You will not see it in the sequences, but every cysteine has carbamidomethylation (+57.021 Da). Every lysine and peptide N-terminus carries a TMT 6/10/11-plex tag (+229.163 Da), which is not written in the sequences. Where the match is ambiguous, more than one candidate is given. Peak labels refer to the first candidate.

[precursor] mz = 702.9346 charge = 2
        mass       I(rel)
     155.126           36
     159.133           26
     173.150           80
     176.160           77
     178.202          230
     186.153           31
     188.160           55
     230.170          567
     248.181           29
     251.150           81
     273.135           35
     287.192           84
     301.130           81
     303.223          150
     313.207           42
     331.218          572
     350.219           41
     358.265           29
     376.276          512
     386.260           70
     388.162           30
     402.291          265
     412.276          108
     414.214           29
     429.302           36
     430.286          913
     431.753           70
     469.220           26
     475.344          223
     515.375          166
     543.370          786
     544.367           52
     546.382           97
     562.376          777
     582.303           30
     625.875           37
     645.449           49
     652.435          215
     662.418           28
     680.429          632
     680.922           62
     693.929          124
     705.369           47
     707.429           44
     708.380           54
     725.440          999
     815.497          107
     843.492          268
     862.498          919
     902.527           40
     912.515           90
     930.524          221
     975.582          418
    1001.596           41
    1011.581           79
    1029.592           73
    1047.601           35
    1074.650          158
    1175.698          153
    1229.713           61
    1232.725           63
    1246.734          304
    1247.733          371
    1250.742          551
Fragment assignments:
cleaved tag 230.170
int IH 251.150
int HY-CO 273.135
int HY 301.130
a1 303.223
b1 331.218
int VIH 350.219
y1-H2O 358.265
y1 376.276
int HYS 388.162
a2 402.291
b2-H2O 412.276
int IHY 414.214
b2 430.286
y5 2+ 431.753
y2 475.344
a3 515.375
b3 543.370
y3-H2O 544.367
y3 562.376
a4 652.435
b4-H2O 662.418
b4 680.429
precursor-H2O 2+ 693.929
y4-H2O 707.429
y4 725.440
a5 815.497
b5 843.492
y5 862.498
a6 902.527
b6-H2O 912.515
b6 930.524
y6 975.582
a7 1001.596
b7-H2O 1011.581
b7 1029.592
y7 1074.650
Putative IDs:
1) TVIHYSVK [0.99]
Modified residues: only the fixed ones
Elemental formula: C60[13C]8H111N13[15N]2O16
Precursor error: +0.3 ppm
Matched intensity: 78%
Backbone bonds with an ion: 7 of 7
Protein match: Cysteine sulfinic acid decarboxylase (Csad, Q9DBE0)
Species: Mus musculus
Order not shown by the fragments: none

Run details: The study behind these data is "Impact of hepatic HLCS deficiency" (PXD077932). The sample material stems from Mus musculus. Proteins were digested with trypsin. Which instrument and fragmentation? Orbitrap Fusion Lumos and HCD.